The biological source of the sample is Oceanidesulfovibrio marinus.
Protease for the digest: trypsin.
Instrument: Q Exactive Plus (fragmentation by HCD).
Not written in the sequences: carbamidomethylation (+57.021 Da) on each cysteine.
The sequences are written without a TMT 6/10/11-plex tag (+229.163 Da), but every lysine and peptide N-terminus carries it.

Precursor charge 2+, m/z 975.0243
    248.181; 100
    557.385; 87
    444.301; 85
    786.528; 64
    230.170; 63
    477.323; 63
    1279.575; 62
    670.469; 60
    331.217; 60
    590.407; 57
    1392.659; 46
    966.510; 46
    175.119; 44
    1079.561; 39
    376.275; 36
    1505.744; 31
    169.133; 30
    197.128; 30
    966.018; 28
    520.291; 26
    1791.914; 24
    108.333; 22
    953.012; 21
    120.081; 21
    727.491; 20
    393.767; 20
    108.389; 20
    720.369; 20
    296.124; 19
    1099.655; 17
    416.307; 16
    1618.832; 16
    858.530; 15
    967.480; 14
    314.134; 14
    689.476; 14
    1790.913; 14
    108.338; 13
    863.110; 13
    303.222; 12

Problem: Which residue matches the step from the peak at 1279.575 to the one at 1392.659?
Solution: Delta = 113.084; match: leucine or isoleucine (L/I) (residue mass 113.084).

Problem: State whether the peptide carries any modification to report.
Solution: None.

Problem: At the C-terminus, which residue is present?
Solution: R = arginine.

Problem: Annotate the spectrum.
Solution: 175.119 y1, 520.291 y4, 720.369 y6, 1279.575 y11, 1392.659 y12, 1505.744 y13, 1618.832 y14, 331.217 b1, 444.301 b2, 557.385 b3, 670.469 b4, 727.491 b5, 858.530 b6, 303.222 a1, 416.307 a2, 966.018 precursor-H2O++, 966.510 precursor-NH3++, 230.170 whole tag

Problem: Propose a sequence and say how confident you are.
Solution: TIILGMQNEAETLMR (very high, 99%)

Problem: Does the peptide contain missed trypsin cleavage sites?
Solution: The peptide contains none.

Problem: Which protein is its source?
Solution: Chemotaxis protein (DQK91_16940, A0A6P1ZG52), residues 319 to 333 (other genes whose proteins hold it: 1).

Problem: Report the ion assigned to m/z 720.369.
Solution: m/z 720.369: y6, the last 6 residues (AETLMR), charge 1+.